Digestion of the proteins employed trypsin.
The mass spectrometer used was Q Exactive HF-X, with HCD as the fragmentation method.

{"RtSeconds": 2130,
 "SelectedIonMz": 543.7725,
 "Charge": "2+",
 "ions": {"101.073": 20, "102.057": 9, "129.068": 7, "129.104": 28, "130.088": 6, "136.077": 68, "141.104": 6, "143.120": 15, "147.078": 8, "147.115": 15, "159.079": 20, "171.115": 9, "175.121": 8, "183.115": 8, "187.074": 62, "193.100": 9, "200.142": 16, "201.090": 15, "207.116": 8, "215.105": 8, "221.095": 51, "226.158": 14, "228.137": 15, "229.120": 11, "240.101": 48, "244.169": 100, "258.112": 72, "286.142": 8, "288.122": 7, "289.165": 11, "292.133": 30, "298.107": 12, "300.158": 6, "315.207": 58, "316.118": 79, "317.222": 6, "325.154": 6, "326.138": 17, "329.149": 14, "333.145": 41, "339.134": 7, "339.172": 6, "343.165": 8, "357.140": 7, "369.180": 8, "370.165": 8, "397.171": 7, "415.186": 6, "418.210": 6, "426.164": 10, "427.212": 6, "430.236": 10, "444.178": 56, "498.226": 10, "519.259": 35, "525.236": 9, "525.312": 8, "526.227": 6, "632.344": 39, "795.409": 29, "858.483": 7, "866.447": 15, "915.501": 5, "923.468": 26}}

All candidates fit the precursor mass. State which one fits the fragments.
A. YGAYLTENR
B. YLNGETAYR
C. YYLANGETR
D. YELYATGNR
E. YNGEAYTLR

Option A, YGAYLTENR. Looking at matched b and y ions, we get 10 for A, 2 for B, 2 for C, 3 for D and 2 for E.

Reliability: 99%
Peaks accounted for: 136.08: Y immonium | 221.10: b2 | 632.34: y5 | 519.26: y4 | 292.13: b3 | 795.41: y6 | 923.47: y8 | 866.45: y7 | 289.17: y2 | 193.10: a2 | 102.06: E immonium | 175.12: y1 | 418.21: y3